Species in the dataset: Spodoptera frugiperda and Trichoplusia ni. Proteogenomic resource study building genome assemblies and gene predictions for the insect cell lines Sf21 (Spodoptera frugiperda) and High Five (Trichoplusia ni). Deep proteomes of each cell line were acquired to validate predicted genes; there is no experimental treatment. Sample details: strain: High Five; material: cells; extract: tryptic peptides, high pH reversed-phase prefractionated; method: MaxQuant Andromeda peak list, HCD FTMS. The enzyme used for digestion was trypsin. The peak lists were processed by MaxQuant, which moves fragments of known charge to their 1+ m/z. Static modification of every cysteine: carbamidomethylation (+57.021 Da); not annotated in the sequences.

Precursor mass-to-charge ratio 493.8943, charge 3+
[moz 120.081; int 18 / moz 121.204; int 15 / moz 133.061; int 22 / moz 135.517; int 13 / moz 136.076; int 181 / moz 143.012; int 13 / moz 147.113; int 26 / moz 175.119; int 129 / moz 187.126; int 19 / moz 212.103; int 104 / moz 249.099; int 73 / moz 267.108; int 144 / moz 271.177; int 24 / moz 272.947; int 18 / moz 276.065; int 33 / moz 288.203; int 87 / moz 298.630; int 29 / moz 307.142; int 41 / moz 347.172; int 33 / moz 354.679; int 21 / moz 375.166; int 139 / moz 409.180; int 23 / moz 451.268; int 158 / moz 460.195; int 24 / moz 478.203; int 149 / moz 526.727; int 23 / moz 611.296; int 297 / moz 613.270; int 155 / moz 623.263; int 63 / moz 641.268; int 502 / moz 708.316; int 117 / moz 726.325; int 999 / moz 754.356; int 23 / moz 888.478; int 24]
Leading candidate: EHPNYIDCYLR - 99%
Chemical formula: C65H94N18O20S
Monoisotopic mass: 1478.6612 Da
Precursor error: -0.1 ppm
Explained intensity: 91%
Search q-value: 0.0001
Neutral mass: 1478.661 Da
Order not shown by the fragments: E1-H2, P3-N4
Assignments:
[moz 120.081; int 18; annotation none / moz 121.204; int 15; annotation none / moz 133.061; int 22; annotation none / moz 135.517; int 13; annotation none / moz 136.076; int 181; annotation imm(Y) / moz 143.012; int 13; annotation none / moz 147.113; int 26; annotation none / moz 175.119; int 129; annotation y1 / moz 187.126; int 19; annotation none / moz 212.103; int 104; annotation int(PN) / moz 249.099; int 73; annotation b2-H2O / moz 267.108; int 144; annotation b2 / moz 271.177; int 24; annotation y2-NH3 / moz 272.947; int 18; annotation none / moz 276.065; int 33; annotation int(DC) / moz 288.203; int 87; annotation y2 / moz 298.630; int 29; annotation none / moz 307.142; int 41; annotation none / moz 347.172; int 33; annotation none / moz 354.679; int 21; annotation none / moz 375.166; int 139; annotation int(PNY) / moz 409.180; int 23; annotation none / moz 451.268; int 158; annotation y3 / moz 460.195; int 24; annotation b4-H2O / moz 478.203; int 149; annotation b4 / moz 526.727; int 23; annotation none / moz 611.296; int 297; annotation y4 / moz 613.270; int 155; annotation a5 / moz 623.263; int 63; annotation b5-H2O / moz 641.268; int 502; annotation b5 / moz 708.316; int 117; annotation y5-H2O / moz 726.325; int 999; annotation y5 / moz 754.356; int 23; annotation b6 / moz 888.478; int 24; annotation none]